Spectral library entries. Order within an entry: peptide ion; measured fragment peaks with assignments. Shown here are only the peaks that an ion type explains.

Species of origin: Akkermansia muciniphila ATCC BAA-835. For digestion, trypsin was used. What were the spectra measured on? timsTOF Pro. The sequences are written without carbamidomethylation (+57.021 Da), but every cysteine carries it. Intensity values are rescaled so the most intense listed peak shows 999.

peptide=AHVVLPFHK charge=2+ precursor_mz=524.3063
- moz=209.103 i=79 ann=b2
- moz=266.162 i=55 ann=y2-H2O
- moz=284.171 i=42 ann=y2
- moz=308.171 i=206 ann=b3
- moz=379.245 i=24 ann=a4
- moz=382.185 i=24 ann=PFH internal
- moz=407.238 i=127 ann=b4
- moz=431.238 i=13 ann=y3
- moz=492.325 i=34 ann=a5
- moz=510.279 i=53 ann=y4-H2O
- moz=520.322 i=160 ann=b5
- moz=528.290 i=268 ann=y4
- moz=617.374 i=15 ann=b6
- moz=641.375 i=182 ann=y5
- moz=736.451 i=28 ann=a7
- moz=740.440 i=325 ann=y6
- moz=764.441 i=71 ann=b7
- moz=839.509 i=484 ann=y7
- moz=873.510 i=37 ann=a8
- moz=901.508 i=31 ann=b8
- moz=976.570 i=274 ann=y8
- moz=1047.608 i=999 ann=precursor
ID confidence: almost certain

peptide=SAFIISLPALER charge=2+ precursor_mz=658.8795
- moz=288.136 i=43 ann=b3-H2O
- moz=306.146 i=184 ann=b3
- moz=314.204 i=42 ann=IIS internal
- moz=391.234 i=61 ann=a4
- moz=401.216 i=24 ann=b4-H2O
- moz=417.248 i=27 ann=y3
- moz=419.227 i=311 ann=b4
- moz=445.278 i=28 ann=AFII internal
- moz=514.302 i=20 ann=b5-H2O
- moz=532.311 i=219 ann=b5
- moz=568.305 i=83 ann=y5-NH3
- moz=585.334 i=869 ann=y5
- moz=601.327 i=159 ann=b6-H2O
- moz=619.336 i=24 ann=b6
- moz=698.407 i=215 ann=y6
- moz=714.424 i=25 ann=b7-H2O
- moz=767.434 i=21 ann=y7-H2O
- moz=785.445 i=805 ann=y7
- moz=898.535 i=999 ann=y8
- moz=993.615 i=24 ann=y9-H2O
- moz=1011.613 i=173 ann=y9
ID confidence: almost certain

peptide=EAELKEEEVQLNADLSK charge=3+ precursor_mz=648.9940
- moz=372.198 i=103 ann=y7-NH3(2+)
- moz=415.205 i=89 ann=b7(2+)
- moz=436.233 i=166 ann=y8-NH3(2+)
- moz=444.738 i=262 ann=y8(2+)
- moz=462.253 i=119 ann=y4
- moz=470.715 i=134 ann=b8-H2O(2+)
- moz=479.726 i=98 ann=b8(2+)
- moz=494.277 i=226 ann=y9(2+)
- moz=584.275 i=236 ann=b10-H2O(2+)
- moz=593.281 i=140 ann=b10(2+)
- moz=629.328 i=124 ann=y6-H2O
- moz=641.312 i=92 ann=b11-NH3(2+)
- moz=647.328 i=999 ann=y6
- moz=751.882 i=172 ann=y13(2+)
- moz=760.422 i=553 ann=y7
- moz=872.940 i=174 ann=y15(2+)
- moz=888.470 i=553 ann=y8
- moz=940.410 i=289 ann=b8-H2O
ID confidence: almost certain

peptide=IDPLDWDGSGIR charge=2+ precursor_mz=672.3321
- moz=326.169 i=59 ann=b3
- moz=439.258 i=10 ann=b4
- moz=441.196 i=14 ann=DPLD internal
- moz=489.277 i=74 ann=y5
- moz=512.246 i=20 ann=PLDW internal
- moz=554.280 i=21 ann=b5
- moz=604.303 i=82 ann=y6
- moz=627.274 i=35 ann=PLDWD internal
- moz=663.823 i=13 ann=precursor-NH3(2+)
- moz=790.382 i=122 ann=y7
- moz=887.400 i=11 ann=y8-H2O
- moz=905.408 i=158 ann=y8
- moz=1018.489 i=42 ann=y9
- moz=1097.534 i=20 ann=y10-H2O
- moz=1115.545 i=999 ann=y10
- moz=1230.574 i=132 ann=y11
ID confidence: almost certain